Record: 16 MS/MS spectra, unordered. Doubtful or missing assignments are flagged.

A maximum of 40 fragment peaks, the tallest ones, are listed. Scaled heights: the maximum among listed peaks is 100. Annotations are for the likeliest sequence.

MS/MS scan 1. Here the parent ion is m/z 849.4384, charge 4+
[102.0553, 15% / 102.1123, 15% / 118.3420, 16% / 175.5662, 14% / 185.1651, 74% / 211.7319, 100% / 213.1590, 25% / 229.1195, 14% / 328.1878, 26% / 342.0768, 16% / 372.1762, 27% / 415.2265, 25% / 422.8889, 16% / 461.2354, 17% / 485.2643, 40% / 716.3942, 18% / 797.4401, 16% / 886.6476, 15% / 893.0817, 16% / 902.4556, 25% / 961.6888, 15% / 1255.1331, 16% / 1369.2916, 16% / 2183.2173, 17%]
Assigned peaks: a2 (185.1651); internal-IHPH (485.2643); internal-HPH (372.1762); b3 (328.1878); y10 (902.4556); b2 (213.1590); y8 (716.3942); y5 (461.2354); imm E (102.0553)
What it could be:
1) VLDATPWEVGQTIHPHPTLSEAIGEAALAADGK (confidence 0.60)
2) something unlisted (confidence 0.40)
Precursor neutral mass: 3393.724 Da

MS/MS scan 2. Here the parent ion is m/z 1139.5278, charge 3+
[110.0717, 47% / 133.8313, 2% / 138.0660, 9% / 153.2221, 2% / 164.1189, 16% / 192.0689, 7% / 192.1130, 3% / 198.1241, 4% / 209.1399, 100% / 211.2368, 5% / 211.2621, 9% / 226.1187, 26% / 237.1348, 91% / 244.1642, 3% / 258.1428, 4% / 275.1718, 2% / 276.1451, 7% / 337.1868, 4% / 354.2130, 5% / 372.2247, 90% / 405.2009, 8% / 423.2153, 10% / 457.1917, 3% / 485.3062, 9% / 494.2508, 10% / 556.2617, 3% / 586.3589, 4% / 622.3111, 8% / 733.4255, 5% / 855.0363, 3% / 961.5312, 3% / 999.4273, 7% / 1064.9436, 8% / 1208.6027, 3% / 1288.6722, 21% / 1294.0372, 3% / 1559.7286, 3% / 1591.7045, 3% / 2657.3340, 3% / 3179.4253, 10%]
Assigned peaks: a2 (209.1399); b2 (237.1348); y3 (372.2247); imm H (110.0717); internal-PQ (226.1187); y11 (1288.6722); b4 (494.2508); b3 (423.2153); y4 (485.3062); b20++ (1064.9436); b3-H2O (405.2009); b6 (622.3111); b5++ (276.1451); b19++ (999.4273); y6 (733.4255); y3-H2O (354.2130); y5 (586.3589); internal-PQ-CO (198.1241); y2-NH3 (258.1428); internal-PTEEV (556.2617); internal-PTEE (457.1917); y8 (961.5312); y2 (275.1718)
What it could be:
1) HVWAGAGSVNESGHEFM[+15.9949]ANMPTEEVFTLPQK (confidence 0.85)
2) HVWAGAGSVNESGHEFMANM[+15.9949]PTEEVFTLPQK (confidence 0.05)
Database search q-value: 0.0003
Precursor neutral mass: 3415.562 Da
Residues the ladder does not order: H1-V2, G7-N19, P21-E23, E24-V25, Q30-K31

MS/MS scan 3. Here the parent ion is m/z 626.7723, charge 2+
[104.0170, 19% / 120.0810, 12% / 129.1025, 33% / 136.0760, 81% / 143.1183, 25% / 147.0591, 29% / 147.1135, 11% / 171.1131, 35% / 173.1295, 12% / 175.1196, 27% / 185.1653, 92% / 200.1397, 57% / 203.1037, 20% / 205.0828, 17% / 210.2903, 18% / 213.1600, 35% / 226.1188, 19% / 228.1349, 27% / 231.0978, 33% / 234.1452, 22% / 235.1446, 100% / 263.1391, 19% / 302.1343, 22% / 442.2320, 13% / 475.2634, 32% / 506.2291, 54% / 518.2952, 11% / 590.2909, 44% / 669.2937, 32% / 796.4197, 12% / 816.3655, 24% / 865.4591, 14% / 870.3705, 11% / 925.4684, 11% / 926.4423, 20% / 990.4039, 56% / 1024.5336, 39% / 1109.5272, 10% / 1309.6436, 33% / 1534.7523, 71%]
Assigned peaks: a2 (235.1446); imm Y (136.0760); y7 (990.4039); y4 (506.2291); y1-H2O (129.1025); y5 (669.2937); y6 (816.3655); b2 (263.1391); y4-CH4SO (442.2320); imm F (120.0810); y1 (147.1135)
What it could be:
1) YVC[+71.0371]FYPM[+15.9949]DK (confidence 0.90)
Precursor neutral mass: 1251.530 Da

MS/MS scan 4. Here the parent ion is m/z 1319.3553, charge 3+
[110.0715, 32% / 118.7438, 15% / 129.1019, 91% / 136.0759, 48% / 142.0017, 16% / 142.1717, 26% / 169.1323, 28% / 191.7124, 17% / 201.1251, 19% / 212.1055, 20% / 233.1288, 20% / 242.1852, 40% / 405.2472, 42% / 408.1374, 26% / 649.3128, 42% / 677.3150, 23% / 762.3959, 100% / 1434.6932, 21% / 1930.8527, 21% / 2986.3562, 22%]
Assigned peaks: b6 (762.3959); imm Y (136.0759); b5 (649.3128); b3 (405.2472); b2 (242.1852); imm H (110.0715); internal-YED (408.1374); internal-TV (201.1251)
What it could be:
1) LKYEDIPEFPVSTVEGHAGQLVLGTLEGVSVIAM[+15.9949]QGR (confidence 0.60)
2) something unlisted (confidence 0.40)
Precursor neutral mass: 3955.044 Da

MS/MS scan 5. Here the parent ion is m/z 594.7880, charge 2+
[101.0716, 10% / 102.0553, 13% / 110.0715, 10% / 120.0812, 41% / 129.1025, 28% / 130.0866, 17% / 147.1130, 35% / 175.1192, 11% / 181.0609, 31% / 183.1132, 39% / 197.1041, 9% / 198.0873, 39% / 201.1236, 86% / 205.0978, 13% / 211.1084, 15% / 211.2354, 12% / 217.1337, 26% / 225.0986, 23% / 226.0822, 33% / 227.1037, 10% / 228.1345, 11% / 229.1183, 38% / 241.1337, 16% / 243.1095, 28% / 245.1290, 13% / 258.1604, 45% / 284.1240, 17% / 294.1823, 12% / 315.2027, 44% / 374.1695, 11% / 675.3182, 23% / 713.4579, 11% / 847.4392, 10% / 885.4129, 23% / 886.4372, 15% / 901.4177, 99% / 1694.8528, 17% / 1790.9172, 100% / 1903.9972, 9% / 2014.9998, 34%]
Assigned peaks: imm F (120.0812); y7 (885.4129); b2 (205.0978); imm E (102.0553); y1 (175.1192)
What it could be:
1) FGVSEMTVYR (confidence 0.75)
2) NQVDGFYAFK (confidence 0.10)
3) something unlisted (confidence 0.15)
Precursor neutral mass: 1187.561 Da

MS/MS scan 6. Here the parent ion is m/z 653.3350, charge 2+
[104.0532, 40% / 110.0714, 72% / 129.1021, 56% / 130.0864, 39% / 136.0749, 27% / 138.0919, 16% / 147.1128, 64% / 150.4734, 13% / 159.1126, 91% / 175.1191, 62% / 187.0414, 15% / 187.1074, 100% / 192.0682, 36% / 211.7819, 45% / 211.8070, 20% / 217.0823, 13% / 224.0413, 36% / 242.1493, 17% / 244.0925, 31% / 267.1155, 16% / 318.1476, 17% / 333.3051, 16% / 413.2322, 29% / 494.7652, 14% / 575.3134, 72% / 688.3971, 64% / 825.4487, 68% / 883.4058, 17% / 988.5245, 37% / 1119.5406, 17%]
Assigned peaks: b2 (187.1074); a2 (159.1126); imm H (110.0714); y5 (575.3134); y7 (825.4487); y6 (688.3971); y1 (175.1191); imm M (104.0532); y8 (988.5245); y7++ (413.2322); imm Y (136.0749); b3 (318.1476); y8++ (494.7652); internal-ES (217.0823)
What it could be:
1) SVMYHLAESLR (confidence 0.99)
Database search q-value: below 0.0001
Precursor neutral mass: 1304.655 Da
Residues the ladder does not order: S1-V2, A7-L10

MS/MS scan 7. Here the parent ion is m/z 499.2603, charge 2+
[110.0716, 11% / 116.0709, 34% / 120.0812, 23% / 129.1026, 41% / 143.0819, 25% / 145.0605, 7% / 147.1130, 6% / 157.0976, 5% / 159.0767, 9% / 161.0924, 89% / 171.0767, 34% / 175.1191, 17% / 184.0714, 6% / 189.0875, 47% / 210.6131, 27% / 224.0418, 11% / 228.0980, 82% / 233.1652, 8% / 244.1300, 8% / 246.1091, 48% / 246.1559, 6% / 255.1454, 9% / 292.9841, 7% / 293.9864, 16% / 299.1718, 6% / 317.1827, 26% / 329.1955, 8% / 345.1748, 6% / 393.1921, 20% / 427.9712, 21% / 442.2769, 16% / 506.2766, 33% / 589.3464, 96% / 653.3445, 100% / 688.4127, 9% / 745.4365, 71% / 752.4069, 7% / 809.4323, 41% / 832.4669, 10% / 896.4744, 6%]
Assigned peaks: y5 (653.3445); y5-CH4SO (589.3464); a2 (161.0924); b3-H2O (228.0980); y7-CH4SO (745.4365); b3 (246.1091); b2 (189.0875); y7 (809.4323); internal-GV-CO (129.1026); b2-H2O (171.0767); y4 (506.2766); a4 (317.1827); imm F (120.0812); y3 (393.1921); y1 (175.1191); y4-CH4SO (442.2769); y8-CH4SO (832.4669); y6-CH4SO (688.4127); y3-CH4SO (329.1955); internal-SGV (244.1300); y6 (752.4069); internal-SG (145.0605); b4 (345.1748); y2 (246.1559); y8 (896.4744); internal-GV (157.0976)
What it could be:
1) TSGVFIM[+15.9949]AR (confidence 0.99)
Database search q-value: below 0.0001
Precursor neutral mass: 996.506 Da
Residues the ladder does not order: none

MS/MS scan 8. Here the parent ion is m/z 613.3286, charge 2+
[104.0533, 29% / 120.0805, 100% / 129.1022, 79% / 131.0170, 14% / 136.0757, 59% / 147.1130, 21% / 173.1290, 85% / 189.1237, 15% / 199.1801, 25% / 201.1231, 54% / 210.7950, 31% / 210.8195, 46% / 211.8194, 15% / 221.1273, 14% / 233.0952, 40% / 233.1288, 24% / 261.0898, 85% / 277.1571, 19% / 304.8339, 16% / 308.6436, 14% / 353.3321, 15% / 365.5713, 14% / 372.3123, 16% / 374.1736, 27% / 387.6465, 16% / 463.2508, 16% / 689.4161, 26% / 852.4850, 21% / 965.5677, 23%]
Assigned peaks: b2 (261.0898); y1-H2O (129.1022); imm Y (136.0757); a2 (233.0952); imm M (104.0533); b3 (374.1736); y7 (689.4161); y9 (965.5677); y8 (852.4850); y1 (147.1130); y5 (463.2508)
What it could be:
1) MELYIITGASK (confidence 0.99)
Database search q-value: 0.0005
Precursor neutral mass: 1224.643 Da
Residues the ladder does not order: M1-E2, T7-S10

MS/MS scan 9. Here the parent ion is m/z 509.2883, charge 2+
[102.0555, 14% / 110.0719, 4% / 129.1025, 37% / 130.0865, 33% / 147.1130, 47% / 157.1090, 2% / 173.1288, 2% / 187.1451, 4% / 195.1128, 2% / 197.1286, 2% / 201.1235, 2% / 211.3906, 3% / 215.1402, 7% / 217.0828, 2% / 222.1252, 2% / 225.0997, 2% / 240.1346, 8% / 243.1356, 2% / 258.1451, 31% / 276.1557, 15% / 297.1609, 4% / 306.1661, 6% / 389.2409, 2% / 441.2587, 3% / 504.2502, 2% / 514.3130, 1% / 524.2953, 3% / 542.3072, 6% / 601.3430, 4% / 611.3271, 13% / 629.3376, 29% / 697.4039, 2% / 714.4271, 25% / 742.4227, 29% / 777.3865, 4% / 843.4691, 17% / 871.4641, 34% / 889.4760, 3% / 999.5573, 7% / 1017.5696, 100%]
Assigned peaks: precursor (1017.5696); y1 (147.1130); y1-H2O (129.1025); b9 (871.4641); y1-NH3 (130.0865); y2-H2O (258.1451); b7 (629.3376); b8 (742.4227); a8 (714.4271); a9 (843.4691); y2 (276.1557); imm E (102.0555); b7-H2O (611.3271); internal-LE-CO (215.1402); b7-H2O++ (306.1661); b6 (542.3072); a7 (601.3430); b6-H2O (524.2953); b5 (441.2587); internal-SL-CO (173.1288); y3 (389.2409); internal-SL (201.1235); internal-LE (243.1356); a6 (514.3130)
What it could be:
1) RGVGATSLEK (confidence 0.99)
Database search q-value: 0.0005
Precursor neutral mass: 1016.562 Da
Residues the ladder does not order: R1-A5

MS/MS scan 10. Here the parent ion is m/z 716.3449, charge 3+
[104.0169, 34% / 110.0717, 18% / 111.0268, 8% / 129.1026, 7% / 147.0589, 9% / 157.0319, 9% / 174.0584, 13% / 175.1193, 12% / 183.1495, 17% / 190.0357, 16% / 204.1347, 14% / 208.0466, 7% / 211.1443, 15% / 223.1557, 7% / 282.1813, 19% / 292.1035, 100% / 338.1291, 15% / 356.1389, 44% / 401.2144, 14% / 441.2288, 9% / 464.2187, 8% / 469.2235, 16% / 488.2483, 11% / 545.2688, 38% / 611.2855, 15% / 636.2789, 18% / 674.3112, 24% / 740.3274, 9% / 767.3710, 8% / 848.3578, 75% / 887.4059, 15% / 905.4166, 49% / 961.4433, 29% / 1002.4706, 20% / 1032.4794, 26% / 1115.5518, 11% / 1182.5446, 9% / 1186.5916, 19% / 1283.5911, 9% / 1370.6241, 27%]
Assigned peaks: y7 (848.3578); b8 (905.4166); y5 (545.2688); y8 (961.4433); y9 (1032.4794); y6 (674.3112); b9 (1002.4706); b11 (1186.5916); internal-APL (282.1813); b5 (636.2789); imm H (110.0717); internal-PL-CO (183.1495); internal-HYAP (469.2235); internal-PL (211.1443); b8-H2O (887.4059); y3 (401.2144); y1 (175.1193); b10 (1115.5518); y4 (488.2483)
What it could be:
1) YTHYAPTAPLAIC[+71.0371]EGSPER (confidence 0.90)
Precursor neutral mass: 2146.013 Da

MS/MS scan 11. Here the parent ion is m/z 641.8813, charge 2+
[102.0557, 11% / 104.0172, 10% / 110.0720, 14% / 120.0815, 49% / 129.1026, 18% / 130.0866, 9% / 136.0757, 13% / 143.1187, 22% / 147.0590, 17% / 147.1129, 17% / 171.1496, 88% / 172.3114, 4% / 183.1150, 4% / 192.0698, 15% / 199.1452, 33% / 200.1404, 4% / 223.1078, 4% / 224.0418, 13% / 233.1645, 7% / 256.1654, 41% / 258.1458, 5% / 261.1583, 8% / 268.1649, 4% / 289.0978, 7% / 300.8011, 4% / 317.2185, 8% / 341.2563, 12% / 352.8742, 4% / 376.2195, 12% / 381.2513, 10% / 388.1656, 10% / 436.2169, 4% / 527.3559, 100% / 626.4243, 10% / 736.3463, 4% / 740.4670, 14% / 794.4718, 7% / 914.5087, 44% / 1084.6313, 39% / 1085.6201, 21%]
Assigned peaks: y5 (527.3559); a2 (171.1496); y8 (914.5087); b3 (256.1654); b2 (199.1452); y1-H2O (129.1026); y1 (147.1129); y7 (740.4670); y6 (626.4243); internal-C[+71.0371]NV (388.1656); internal-PIGI (381.2513); y1-NH3 (130.0866); y3 (317.2185); internal-C[+71.0371]N (289.0978); internal-PIG (268.1649)
What it could be:
1) VVGLC[+71.0371]NVPIGIK (confidence 0.90)
Precursor neutral mass: 1281.748 Da

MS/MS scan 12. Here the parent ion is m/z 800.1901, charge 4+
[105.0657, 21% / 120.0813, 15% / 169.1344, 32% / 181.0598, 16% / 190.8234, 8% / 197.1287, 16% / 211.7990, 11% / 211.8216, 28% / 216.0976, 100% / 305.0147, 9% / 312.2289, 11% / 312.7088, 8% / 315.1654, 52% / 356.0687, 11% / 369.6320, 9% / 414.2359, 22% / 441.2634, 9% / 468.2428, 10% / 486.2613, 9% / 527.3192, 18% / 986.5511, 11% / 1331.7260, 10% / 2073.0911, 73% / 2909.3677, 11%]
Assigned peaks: b2 (216.0976); y19 (2073.0911); b3 (315.1654); internal-VP-CO (169.1344); b4 (414.2359); b5 (527.3192); internal-VP (197.1287); internal-VVL (312.2289); y9 (986.5511); y12 (1331.7260)
What it could be:
1) SQVVLIDITGVPVVDTMVAHHIIQASEAVR (confidence 0.60)
2) something unlisted (confidence 0.40)
Precursor neutral mass: 3196.731 Da

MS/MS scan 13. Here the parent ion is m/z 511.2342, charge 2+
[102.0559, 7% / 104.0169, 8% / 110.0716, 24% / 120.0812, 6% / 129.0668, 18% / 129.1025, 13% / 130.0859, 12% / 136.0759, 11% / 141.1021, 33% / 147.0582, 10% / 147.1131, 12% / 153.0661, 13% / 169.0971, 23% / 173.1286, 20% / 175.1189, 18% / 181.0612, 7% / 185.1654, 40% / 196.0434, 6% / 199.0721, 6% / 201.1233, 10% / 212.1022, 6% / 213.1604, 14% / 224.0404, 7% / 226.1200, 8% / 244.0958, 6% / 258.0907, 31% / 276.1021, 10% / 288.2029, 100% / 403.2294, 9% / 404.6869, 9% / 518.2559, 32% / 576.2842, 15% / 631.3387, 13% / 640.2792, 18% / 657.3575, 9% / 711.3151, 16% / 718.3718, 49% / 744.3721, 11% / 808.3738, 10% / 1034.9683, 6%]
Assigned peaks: y2 (288.2029); y6 (718.3718); y4 (518.2559); y1 (175.1189); y5 (631.3387); a2 (276.1021); y3 (403.2294); a1 (102.0559)
What it could be:
1) EC[+71.0371]SLDDIR (confidence 0.90)
Precursor neutral mass: 1020.454 Da

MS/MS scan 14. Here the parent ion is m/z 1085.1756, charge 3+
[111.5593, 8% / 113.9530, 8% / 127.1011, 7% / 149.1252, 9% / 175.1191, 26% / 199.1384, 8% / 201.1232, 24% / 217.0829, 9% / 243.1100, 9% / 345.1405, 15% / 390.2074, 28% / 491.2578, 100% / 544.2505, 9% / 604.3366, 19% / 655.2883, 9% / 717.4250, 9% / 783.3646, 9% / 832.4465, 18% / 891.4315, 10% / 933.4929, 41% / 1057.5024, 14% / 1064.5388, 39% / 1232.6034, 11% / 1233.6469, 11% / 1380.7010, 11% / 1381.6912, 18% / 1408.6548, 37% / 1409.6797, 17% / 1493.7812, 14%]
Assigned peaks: y4 (491.2578); y8 (933.4929); y9 (1064.5388); y12 (1408.6548); y3 (390.2074); y1 (175.1191); internal-SL (201.1232); y5 (604.3366); y7 (832.4465); internal-SEQ (345.1405); b10 (1057.5024); y6 (717.4250); b5 (544.2505); b6-NH3 (655.2883); b2 (243.1100); internal-SE (217.0829)
What it could be:
1) QNIGMQQGSLEMSNVDISEQMTDLITSQR (confidence 0.90)
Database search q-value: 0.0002
Precursor neutral mass: 3252.505 Da
Residues the ladder does not order: Q1-N2, I3-M5, Q6-L10, E11-I17, S18-Q20, S27-Q28

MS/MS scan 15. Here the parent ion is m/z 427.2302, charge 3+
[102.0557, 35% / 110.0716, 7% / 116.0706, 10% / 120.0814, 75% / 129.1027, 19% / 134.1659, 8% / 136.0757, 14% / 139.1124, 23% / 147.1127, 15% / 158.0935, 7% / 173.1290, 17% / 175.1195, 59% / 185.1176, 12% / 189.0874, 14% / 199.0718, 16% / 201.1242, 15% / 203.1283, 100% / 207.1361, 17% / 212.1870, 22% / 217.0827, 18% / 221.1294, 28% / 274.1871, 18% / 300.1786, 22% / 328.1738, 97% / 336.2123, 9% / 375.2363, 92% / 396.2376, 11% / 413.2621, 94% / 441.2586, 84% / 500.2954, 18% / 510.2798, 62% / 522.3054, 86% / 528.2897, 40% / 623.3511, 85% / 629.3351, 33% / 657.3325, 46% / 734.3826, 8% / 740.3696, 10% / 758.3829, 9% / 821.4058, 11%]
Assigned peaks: b4 (328.1738); a5 (413.2621); y3 (375.2363); y4 (522.3054); y5 (623.3511); b5 (441.2586); imm F (120.0814); b6-H2O (510.2798); y1 (175.1195); b7 (657.3325); b6 (528.2897); imm E (102.0557); a7 (629.3351); b5++ (221.1294); a4 (300.1786); y2 (274.1871); a6 (500.2954); internal-SE (217.0827); internal-IS-CO (173.1290); internal-SE-H2O (199.0718); internal-IS (201.1242); internal-SE-CO (189.0874); b8-H2O (740.3696); b8 (758.3829); y6-H2O (734.3826); y1-NH3 (158.0935)
What it could be:
1) RGGGISETFTVR (confidence 0.99)
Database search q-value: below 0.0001
Precursor neutral mass: 1278.669 Da
Residues the ladder does not order: R1-G4

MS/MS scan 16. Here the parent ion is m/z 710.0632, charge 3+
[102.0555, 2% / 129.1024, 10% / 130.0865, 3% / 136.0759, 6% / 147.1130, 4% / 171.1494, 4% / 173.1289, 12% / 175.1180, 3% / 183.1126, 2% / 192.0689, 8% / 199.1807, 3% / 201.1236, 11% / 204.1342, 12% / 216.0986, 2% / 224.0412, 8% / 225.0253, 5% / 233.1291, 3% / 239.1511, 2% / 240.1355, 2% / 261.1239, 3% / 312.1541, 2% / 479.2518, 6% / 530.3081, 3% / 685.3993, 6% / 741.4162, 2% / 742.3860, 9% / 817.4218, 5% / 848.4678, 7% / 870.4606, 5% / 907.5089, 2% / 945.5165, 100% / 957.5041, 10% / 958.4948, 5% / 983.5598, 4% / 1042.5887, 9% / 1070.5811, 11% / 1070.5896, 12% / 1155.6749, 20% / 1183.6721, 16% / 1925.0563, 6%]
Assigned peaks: y8 (945.5165); a10 (1155.6749); b10 (1183.6721); a2 (173.1289); y2 (204.1342); b2 (201.1236); b9 (1070.5811); y1-H2O (129.1024); b8 (957.5041); internal-PYLRPD (742.3860); a9 (1042.5887); y7 (848.4678); y6 (685.3993); imm Y (136.0759); b8++ (479.2518); b16 (1925.0563); y1 (147.1130); y1-NH3 (130.0865); internal-PY-CO (233.1291); internal-PYLR (530.3081); internal-PY (261.1239); b3-H2O (312.1541); b2-H2O (183.1126); imm E (102.0555)
What it could be:
1) LSEVRKEDILPYLRPDGK (confidence 0.90)
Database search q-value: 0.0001
Precursor neutral mass: 2127.168 Da
Residues the ladder does not order: L1-S2, E3-D8, L13-D16

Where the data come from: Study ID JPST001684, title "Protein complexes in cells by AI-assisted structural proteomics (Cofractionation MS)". organism=Bacillus subtilis subsp. subtilis str. 168. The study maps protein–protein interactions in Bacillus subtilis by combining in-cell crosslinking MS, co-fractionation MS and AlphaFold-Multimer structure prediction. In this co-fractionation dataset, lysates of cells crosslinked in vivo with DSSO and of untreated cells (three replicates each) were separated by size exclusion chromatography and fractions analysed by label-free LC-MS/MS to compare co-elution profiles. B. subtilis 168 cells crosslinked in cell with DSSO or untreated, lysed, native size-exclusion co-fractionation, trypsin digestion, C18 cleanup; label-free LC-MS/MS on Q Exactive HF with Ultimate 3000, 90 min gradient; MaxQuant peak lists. For digestion, trypsin was used.